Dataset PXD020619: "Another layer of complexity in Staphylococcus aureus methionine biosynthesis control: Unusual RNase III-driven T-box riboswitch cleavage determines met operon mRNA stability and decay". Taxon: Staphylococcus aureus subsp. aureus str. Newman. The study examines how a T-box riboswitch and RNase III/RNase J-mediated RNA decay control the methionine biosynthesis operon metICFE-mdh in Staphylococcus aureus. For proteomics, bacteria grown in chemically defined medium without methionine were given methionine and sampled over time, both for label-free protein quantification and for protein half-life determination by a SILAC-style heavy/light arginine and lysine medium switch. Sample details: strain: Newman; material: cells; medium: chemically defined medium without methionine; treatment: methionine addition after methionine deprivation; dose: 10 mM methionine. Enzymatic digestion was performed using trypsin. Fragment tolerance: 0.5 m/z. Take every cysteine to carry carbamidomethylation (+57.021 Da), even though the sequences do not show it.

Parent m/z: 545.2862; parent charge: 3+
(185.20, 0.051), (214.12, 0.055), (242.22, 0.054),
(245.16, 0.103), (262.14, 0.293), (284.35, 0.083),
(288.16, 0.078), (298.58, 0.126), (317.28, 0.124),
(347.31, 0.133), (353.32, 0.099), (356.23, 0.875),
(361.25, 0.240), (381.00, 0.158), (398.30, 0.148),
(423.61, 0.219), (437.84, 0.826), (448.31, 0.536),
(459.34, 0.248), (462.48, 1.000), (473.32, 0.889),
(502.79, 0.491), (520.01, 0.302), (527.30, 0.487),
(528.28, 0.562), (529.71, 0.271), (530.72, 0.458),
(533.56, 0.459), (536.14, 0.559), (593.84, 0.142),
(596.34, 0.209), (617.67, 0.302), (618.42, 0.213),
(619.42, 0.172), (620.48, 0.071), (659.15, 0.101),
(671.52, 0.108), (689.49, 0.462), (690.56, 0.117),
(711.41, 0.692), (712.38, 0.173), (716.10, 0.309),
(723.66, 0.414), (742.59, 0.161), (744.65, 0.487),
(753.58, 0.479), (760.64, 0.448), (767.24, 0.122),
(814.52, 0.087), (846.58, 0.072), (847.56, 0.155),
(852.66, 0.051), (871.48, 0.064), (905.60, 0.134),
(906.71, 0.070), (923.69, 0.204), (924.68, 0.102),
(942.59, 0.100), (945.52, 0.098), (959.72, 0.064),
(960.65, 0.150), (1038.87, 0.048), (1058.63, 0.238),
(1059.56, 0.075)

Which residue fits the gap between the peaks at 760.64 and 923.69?
Between the peaks lies a gap of 163.05, matching tyrosine (Y), for which the residue mass is 163.06.

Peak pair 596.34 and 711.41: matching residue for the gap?
Measured gap 115.07 versus residue mass 115.03: a match to aspartate (D).

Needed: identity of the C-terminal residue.
The residue is lysine (K).

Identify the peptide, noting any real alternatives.
TSNRHDYALKPFGK
Reliability: 0.99

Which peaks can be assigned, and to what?
b6^2 = 356.23 | y7^2 = 381.00 | b7^2 = 437.84 | y4 = 448.31 | b4 = 459.34 | y8^2 = 462.48 | b8^2 = 473.32 | y9^2 = 520.01 | b9^2 = 529.71 | b10^2 = 593.84 | b5 = 596.34 | y6-18 = 671.52 | y6 = 689.49 | y6 isotope = 690.56 | b6 = 711.41 | b6 isotope = 712.38 | b12^2 = 716.10 | y12^2 = 723.66 | b13^2 = 744.65 | y7 = 760.64 | y13^2 = 767.24 | y8 = 923.69 | y8 isotope = 924.68 | b8 = 945.52 | b9 = 1058.63 | b9 isotope = 1059.56

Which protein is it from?
Phosphopentomutase (deoB, A6QDC3), residues 209 to 222.

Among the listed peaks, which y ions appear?
y4, y6, y7, y8, y9, y12 and y13.

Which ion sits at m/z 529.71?
Peak at m/z 529.71, assigned b9^2: the first 9 residues (TSNRHDYAL), charge 2+.

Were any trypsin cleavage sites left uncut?
Yes, 1; the enzyme did not cut after R4.